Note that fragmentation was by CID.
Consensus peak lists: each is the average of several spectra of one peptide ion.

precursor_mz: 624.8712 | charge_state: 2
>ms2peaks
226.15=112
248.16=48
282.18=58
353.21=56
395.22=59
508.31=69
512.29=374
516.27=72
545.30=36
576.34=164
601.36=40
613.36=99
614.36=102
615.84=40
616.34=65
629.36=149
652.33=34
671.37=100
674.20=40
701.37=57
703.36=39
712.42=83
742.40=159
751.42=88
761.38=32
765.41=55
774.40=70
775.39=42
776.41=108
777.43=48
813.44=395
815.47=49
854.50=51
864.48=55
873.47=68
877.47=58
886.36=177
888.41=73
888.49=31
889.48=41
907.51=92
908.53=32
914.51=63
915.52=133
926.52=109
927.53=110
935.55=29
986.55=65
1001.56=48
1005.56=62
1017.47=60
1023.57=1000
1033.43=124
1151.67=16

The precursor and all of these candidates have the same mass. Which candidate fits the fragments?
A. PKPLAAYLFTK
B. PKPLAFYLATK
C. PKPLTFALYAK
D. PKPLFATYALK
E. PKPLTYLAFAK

A
Looking at matched b and y ions, we get 14 for A, 10 for B, 8 for C, 7 for D and 8 for E.

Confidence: confident, 99%
Peak assignments:
248.16: y2
395.22: y3
508.31: y4
671.37: y5
742.40: y6
813.44: y7
926.52: y8
1023.57: y9
512.29: y9^2
1151.67: y10
576.34: y10^2
226.15: b2
854.50: b8
1001.56: b9
1005.56: y9-H2O
616.34: precursor-NH3^2
282.18: int PLA
353.21: int PLAA
516.27: int PLAAY
629.36: int PLAAYL
927.53: y8 M+1